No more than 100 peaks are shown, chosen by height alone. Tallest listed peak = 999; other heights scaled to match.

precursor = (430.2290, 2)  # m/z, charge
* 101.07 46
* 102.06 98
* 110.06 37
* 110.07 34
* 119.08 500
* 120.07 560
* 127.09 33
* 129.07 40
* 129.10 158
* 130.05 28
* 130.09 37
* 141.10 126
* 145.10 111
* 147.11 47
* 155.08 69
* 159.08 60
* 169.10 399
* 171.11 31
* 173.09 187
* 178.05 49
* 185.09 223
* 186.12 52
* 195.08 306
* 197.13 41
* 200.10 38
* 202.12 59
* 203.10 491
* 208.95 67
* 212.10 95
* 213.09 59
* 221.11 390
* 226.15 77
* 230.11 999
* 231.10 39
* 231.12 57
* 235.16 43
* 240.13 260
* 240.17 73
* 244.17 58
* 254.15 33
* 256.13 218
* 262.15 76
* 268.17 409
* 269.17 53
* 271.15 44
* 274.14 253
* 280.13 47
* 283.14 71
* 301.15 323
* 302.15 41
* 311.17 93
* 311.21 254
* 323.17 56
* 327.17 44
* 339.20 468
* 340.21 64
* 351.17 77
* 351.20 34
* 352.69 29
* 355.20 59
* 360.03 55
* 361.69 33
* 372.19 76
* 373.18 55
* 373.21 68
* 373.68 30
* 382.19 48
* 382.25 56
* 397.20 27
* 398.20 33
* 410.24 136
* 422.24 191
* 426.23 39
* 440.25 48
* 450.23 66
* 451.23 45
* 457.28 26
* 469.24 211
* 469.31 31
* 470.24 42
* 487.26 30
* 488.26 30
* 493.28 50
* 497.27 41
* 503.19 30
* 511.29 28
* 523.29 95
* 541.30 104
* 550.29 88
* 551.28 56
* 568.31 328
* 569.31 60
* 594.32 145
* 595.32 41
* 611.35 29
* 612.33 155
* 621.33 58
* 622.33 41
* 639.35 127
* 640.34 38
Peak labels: y1 120.07, y2 221.11, b2 230.11, b3 301.15, b4 398.20, b5 469.24, b6 568.31, b7 639.35, y1-H2O 102.06, y2-H2O 203.10, y3-H2O 274.14, y4-H2O 373.21, y6-H2O 541.30, y7-H2O 612.33, b2-H2O 212.10, b2-NH3 213.09, b3-H2O 283.14, b6-H2O 550.29, b6-NH3 551.28, b7-H2O 621.33, a2 202.12, a7 611.35, int. AP-CO 141.10, int. AT-CO 145.10, int. AT-H2O 155.08, int. AP 169.10, int. AV 171.11, int. AT 173.09, int. QA 200.10, int. APA 240.13, int. PAV 268.17, int. APAV 339.20, int. PAVAT 440.25, Imm-Q 101.07, b2 iso1 231.12, int. PAV iso1 269.17, b3 iso1 302.15, int. APAV iso1 340.21, b5 iso1 470.24, b6 iso1 569.31, b7 iso1 640.34
Suggested sequence: TQAPAVATT
Confidence: 99%
Mods: none | Chemical formula: C36H62N10O14 | Monoisotopic mass: 858.4447 Da | Error: -1.5 ppm | Share of listed intensity explained: 61% | Bond coverage: 7 of 8 | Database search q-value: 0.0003 | Neutral mass: 858.443 Da

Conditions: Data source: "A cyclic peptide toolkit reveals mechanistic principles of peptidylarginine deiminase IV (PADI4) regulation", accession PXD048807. This sample is of Mus musculus origin. Experimental condition: strain: E14 mouse embryonic stem cells; material: cell lysate; genotype: stable expression of human PADI4; extract: cyclic peptide pull-down. enzyme=trypsin. Fragmentation by HCD; spectra measured on Q Exactive.